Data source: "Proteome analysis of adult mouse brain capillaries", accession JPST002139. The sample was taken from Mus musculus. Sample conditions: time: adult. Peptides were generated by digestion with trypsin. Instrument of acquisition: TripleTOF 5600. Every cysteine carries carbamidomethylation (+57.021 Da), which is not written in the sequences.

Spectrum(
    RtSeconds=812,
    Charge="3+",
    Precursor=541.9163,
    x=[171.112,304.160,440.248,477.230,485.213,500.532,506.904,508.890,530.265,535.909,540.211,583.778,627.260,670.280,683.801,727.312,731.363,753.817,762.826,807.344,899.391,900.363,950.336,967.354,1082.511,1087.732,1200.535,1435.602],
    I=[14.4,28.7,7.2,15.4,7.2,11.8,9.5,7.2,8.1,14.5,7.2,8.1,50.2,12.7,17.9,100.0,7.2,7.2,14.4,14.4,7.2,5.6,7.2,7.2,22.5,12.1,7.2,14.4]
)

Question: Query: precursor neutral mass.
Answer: In daltons, 1622.727, from (m/z − 1.00728) × 3.

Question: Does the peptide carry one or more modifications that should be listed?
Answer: No modifications to list.

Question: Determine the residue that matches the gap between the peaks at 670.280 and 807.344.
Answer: With a residue mass of 137.059, histidine (H) matches the gap of 137.064.

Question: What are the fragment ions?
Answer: 171.112: b2, 304.160: y2, 440.248: b5-H2O, 485.213: y12+++, 508.890: y13+++, 535.909: p-H2O+++, 627.260: y10++, 670.280: y5, 683.801: y11++, 727.312: y12++, 753.817: y13-H2O++, 762.826: y13++, 807.344: y6, 950.336: y7-NH3, 1435.602: y12-H2O

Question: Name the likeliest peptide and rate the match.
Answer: VASLSAQCHNHDER
Certainty: 99%